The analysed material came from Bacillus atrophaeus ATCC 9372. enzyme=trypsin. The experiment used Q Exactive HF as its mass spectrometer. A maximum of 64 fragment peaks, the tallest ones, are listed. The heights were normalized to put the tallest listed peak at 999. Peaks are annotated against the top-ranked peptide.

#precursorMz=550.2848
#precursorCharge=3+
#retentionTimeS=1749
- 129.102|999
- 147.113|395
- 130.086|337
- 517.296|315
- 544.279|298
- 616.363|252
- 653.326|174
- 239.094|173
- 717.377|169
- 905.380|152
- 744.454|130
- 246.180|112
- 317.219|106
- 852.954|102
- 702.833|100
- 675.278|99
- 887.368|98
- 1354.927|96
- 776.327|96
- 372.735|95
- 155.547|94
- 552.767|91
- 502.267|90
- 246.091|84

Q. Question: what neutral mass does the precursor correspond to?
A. A neutral mass of 1647.833 Da follows from (m/z − 1.00728) × 3.

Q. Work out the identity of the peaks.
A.
y1 +K: 147.113
y2 +V: 246.180
y3 +A: 317.219
y5 +AE: 517.296
y6 +V: 616.363
y7 +K: 744.454
y7++: 372.735
y12++: 653.326
y13++ +K: 717.377
y14+++ +A: 502.267
b8: 776.327
b9 +E: 905.380
y1-H2O: 129.102
y1-NH3: 130.086
b9-H2O: 887.368
prec-H2O+++: 544.279

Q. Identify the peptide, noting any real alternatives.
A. GSAKSDETEKVAEAVK 99%